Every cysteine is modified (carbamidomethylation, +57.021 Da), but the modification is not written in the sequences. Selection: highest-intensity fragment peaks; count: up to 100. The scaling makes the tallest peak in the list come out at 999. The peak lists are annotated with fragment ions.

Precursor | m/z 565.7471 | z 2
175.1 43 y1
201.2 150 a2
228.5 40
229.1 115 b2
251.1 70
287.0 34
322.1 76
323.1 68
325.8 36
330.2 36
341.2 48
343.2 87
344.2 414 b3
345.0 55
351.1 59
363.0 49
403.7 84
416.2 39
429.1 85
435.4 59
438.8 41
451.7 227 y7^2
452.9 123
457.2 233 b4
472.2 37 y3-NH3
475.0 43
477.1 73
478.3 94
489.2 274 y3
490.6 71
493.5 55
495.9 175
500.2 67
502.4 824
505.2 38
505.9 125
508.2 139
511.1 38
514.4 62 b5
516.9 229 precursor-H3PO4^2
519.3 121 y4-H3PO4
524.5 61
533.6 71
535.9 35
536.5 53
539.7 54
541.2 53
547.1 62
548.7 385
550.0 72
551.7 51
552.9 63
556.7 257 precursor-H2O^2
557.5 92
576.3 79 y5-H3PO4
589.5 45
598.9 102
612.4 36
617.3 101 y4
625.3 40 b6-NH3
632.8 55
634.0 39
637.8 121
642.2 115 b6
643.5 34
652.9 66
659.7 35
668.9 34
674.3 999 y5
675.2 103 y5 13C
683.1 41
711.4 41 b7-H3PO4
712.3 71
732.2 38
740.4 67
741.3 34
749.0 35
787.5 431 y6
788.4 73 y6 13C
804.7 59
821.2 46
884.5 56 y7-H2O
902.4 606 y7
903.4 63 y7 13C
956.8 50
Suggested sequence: DLDLGQS[Phospho]FR
Match confidence: 99%
Calculated monoisotopic mass: 1129.4805 Da
Bonds covered: 6 of 8
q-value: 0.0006
Stretches of unproven order: D1-L2, S7-F8

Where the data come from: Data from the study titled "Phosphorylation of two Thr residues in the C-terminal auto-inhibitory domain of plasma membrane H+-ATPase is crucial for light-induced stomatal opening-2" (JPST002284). This sample is of Arabidopsis thaliana origin. Phosphoproteome analysis of Arabidopsis guard cell protoplasts from wild type and phot1-5 phot2-1 mutant, kept under red light with or without a blue light pulse. The aim is to find which H+-ATPase sites are phosphorylated in response to blue light in a phototropin-dependent way. The peptides come from proteins digested with trypsin. For these measurements the instrument was LTQ Orbitrap. Fragments were measured at unit resolution, so match them within 0.5 m/z.